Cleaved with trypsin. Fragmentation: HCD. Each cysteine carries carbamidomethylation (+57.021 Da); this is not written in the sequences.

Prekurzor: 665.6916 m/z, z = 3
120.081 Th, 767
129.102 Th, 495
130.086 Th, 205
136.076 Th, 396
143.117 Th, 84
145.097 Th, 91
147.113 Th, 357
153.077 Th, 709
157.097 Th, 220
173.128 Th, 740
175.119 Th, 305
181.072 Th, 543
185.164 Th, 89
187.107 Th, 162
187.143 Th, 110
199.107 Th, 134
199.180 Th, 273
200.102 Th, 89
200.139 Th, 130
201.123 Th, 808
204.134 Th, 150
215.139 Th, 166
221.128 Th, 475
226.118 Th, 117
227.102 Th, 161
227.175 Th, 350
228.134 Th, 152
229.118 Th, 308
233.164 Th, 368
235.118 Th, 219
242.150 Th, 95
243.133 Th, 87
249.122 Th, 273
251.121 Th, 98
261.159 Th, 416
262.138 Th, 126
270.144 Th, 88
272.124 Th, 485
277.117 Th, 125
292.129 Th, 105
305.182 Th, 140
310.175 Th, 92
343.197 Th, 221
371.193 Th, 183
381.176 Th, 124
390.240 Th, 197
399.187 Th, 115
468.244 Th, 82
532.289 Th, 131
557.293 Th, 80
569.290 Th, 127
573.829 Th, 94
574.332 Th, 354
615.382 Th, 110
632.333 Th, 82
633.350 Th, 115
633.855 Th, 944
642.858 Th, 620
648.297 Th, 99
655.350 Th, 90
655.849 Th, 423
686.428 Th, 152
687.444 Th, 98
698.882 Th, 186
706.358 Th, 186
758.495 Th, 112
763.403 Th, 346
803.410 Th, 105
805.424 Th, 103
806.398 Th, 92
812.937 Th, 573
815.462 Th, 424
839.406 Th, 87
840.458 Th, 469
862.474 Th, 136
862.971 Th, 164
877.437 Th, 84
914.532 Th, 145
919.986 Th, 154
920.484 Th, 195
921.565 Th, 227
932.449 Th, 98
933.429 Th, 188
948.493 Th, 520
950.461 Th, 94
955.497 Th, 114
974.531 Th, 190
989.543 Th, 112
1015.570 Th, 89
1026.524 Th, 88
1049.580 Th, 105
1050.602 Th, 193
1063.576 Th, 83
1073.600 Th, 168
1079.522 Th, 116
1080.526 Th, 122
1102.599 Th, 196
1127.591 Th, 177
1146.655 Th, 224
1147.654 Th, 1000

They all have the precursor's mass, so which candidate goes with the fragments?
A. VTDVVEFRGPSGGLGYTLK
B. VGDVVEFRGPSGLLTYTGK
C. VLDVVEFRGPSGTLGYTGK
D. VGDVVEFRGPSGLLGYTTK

B

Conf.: 99%
Marked peaks: 120.081 (immonium F), 129.102 (a2), 130.086 (y1-NH3), 136.076 (immonium Y), 147.113 (y1), 157.097 (b2), 187.107 (y2-NH3), 204.134 (y2), 272.124 (b3), 305.182 (y3), 343.197 (a4), 371.193 (b4), 468.244 (y4), 532.289 (internal VEFR), 569.290 (y5), 698.882 (y13^2), 763.403 (y14^2), 812.937 (y15^2), 862.474 (y16^2), 862.971 (y16^2 iso1), 919.986 (y17^2), 920.484 (y17^2 iso1), 948.493 (y18^2)